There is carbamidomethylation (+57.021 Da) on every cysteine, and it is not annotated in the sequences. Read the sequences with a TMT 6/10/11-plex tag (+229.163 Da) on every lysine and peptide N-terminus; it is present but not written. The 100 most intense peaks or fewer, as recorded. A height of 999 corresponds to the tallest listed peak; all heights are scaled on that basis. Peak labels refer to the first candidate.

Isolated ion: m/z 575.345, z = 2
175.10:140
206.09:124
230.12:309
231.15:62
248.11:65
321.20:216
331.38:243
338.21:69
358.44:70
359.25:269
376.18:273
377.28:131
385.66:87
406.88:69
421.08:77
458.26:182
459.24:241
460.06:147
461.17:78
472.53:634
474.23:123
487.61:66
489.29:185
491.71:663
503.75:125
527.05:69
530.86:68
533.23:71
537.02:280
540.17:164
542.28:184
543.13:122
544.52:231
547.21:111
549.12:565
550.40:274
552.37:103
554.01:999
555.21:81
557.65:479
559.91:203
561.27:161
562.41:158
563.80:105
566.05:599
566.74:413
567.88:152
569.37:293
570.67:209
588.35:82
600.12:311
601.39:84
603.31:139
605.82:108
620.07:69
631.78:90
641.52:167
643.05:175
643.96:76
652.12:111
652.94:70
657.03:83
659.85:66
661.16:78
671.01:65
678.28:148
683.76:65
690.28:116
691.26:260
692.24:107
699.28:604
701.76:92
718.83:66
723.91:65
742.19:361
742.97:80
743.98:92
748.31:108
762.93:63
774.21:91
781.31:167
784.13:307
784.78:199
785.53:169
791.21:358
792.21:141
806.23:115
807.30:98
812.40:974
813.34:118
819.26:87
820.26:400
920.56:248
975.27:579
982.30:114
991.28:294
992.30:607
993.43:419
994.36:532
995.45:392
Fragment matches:
- y1, 175.10
- y2, 338.21
- y4, 550.40
- y5, 678.28
- y6, 791.21
- b1, 359.25
- b3, 600.12
- b4, 699.28
- b5, 812.40
- b6, 975.27
- y4-NH3, 533.23
- y5-NH3, 661.16
- precursor-H2O^2+, 566.05
- y6 M+1, 792.21
- b5 M+1, 813.34
Candidate sequences: {"ELQVLYR": "almost certain"}
Calculated monoisotopic mass: 1148.6756 Da; Cleavages seen: 6 of 6; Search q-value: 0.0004

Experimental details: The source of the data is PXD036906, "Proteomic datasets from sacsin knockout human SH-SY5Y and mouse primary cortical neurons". The sample originates from Mus musculus. Cleaved with trypsin. Fragmentation mode: CID. Low-resolution MS/MS; allow 0.5 m/z on fragment masses.